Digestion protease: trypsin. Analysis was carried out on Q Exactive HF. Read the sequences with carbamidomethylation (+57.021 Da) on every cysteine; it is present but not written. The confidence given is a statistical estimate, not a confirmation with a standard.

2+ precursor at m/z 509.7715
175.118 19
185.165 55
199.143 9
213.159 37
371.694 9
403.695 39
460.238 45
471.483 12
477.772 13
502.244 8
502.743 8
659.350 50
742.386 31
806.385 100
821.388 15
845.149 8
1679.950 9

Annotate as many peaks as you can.
ion	m/z
y1 +R	175.118
y5	659.350
y6 +M[+15.9949]	806.385
y6^2	403.695
y7^2 +L	460.238
b2 +VL	213.159
y6-CH4SO	742.386
y6-CH4SO^2	371.694
a2	185.165
prec-CH4SO^2	477.772

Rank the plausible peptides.
VLM[+15.9949]ENQLR
Chance of being right: 0.99

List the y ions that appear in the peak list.
y1, y5, y6 and y7.

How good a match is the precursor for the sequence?
The expected m/z is 509.7711, making the error +0.7 ppm.

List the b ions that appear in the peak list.
b2.

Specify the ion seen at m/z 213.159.
m/z 213.159 is identified as b2, representing the first 2 residues (VL), charge 1+.